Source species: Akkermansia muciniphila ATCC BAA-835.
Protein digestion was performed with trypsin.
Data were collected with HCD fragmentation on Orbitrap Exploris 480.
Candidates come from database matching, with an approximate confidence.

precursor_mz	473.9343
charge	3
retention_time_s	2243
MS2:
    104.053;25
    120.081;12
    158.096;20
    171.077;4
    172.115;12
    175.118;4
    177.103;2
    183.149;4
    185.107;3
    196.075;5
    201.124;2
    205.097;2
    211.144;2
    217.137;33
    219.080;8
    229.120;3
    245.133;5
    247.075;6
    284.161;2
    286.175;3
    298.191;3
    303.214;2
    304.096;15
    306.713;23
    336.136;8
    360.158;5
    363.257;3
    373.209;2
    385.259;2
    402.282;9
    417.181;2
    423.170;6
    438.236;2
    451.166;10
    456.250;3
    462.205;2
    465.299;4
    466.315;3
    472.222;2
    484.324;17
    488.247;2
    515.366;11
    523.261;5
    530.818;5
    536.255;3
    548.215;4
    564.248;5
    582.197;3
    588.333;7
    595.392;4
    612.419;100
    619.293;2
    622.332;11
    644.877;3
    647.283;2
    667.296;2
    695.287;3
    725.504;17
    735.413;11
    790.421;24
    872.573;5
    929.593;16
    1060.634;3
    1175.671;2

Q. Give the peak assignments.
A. 612.419 = y5; 217.137 = a2; 104.053 = immonium M; 306.713 = y5²⁺; 725.504 = y6; 929.593 = y8; 304.096 = int. DMG; 120.081 = immonium F; 515.366 = y4; 451.166 = int. DMGF; 402.282 = y3; 219.080 = int. DM-CO; 336.136 = int. MGF; 588.333 = y10²⁺; 247.075 = int. DM; 360.158 = b3; 245.133 = b2; 872.573 = y7; 530.818 = y9²⁺; 465.299 = y8²⁺; 548.215 = b5; 183.149 = int. LP-CO; 595.392 = y5-NH3; 695.287 = b6; 466.315 = int. PIVR; 644.877 = y11²⁺; 229.120 = int. LD; 363.257 = y6²⁺; 1060.634 = y9; 667.296 = a6; 417.181 = int. LDMG; 303.214 = y2; 205.097 = int. GF; 177.103 = int. GF-CO; 201.124 = int. LD-CO; 211.144 = int. LP; 1175.671 = y10; 385.259 = y3-NH3

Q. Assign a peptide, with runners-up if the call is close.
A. MLDMGFLPIVRK, firm, 99%